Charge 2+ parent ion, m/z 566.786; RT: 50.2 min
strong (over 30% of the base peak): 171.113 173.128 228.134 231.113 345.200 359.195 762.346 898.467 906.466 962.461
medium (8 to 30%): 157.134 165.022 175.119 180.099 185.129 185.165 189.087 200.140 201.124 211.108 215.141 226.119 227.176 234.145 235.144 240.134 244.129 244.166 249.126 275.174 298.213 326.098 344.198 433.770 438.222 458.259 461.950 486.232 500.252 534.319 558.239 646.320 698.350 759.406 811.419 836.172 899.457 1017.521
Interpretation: AVSLM[+15.9949]QQPDK (confidence 99%)
Modified residues: oxidation on M5
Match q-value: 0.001
Protein's organism: Aquifex aeolicus
Identified fragments: y8 = 962.46 | b2 = 171.11 | y3 = 359.20 | y6 = 762.35 | y8-64 = 898.47 | b6 = 646.32 | y7(2+) = 438.22 | y6-64 = 698.35 | b3-18 = 240.13 | b5-18 = 500.25 | y2-18 = 244.13

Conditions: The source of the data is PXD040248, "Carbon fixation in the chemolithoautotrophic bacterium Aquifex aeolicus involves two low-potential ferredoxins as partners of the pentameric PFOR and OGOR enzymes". The sample was sourced from Aquifex aeolicus. Enzyme: trypsin. The fragmentation method was HCD, and the measurements were made on Q Exactive.